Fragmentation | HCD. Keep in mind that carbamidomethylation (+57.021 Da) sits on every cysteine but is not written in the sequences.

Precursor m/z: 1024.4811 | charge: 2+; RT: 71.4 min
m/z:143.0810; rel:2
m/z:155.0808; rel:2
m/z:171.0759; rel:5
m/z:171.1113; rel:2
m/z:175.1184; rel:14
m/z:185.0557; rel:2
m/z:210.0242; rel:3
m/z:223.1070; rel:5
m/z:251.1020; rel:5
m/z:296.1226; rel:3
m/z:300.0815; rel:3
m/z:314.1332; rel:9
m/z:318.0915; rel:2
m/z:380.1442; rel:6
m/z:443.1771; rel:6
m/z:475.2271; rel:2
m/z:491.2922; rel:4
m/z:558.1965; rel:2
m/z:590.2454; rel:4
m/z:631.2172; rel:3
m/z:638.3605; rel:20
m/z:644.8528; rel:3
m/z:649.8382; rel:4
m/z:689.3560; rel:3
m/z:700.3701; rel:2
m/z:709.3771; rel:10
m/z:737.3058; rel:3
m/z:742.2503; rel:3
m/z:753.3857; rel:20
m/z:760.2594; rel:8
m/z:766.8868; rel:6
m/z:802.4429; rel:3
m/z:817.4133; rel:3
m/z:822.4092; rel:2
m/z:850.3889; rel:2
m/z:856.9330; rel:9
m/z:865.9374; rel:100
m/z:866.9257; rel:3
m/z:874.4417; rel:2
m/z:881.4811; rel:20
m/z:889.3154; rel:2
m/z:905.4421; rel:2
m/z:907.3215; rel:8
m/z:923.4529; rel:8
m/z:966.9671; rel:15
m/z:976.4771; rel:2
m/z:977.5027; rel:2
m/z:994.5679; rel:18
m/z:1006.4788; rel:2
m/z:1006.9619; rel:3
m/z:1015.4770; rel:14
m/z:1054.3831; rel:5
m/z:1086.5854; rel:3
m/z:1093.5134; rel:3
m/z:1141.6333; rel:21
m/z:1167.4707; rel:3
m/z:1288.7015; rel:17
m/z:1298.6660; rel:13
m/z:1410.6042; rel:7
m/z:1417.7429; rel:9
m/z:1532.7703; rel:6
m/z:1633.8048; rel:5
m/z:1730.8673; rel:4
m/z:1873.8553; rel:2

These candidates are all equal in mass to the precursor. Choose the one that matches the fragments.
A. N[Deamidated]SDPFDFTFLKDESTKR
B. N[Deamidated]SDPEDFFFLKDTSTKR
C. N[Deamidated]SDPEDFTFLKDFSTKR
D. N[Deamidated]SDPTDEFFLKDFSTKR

D; N[Deamidated]SDPTDEFFLKDFSTKR.

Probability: 99%
Peak labels:
175.12  y1
185.06  b2-H2O
296.12  internal DPT-H2O
300.08  b3-H2O
314.13  internal DPT
318.09  b3
443.18  internal PTDE
491.29  y4
590.25  internal PTDEF
631.22  b6
638.36  y5
644.85  y10++
700.37  y11-H2O++
709.38  y11++
742.25  b7-H2O
753.39  y6
760.26  b7
766.89  y12++
817.41  y13++
856.93  y14-H2O++
865.94  y14++
881.48  y7
889.32  b8-H2O
907.32  b8
923.45  y15++
966.97  y16++
994.57  y8
1015.48  precursor-H2O++
1141.63  y9
1167.47  b10
1288.70  y10
1410.60  b12
1417.74  y11
1532.77  y12
1633.80  y13
1730.87  y14
1873.86  b16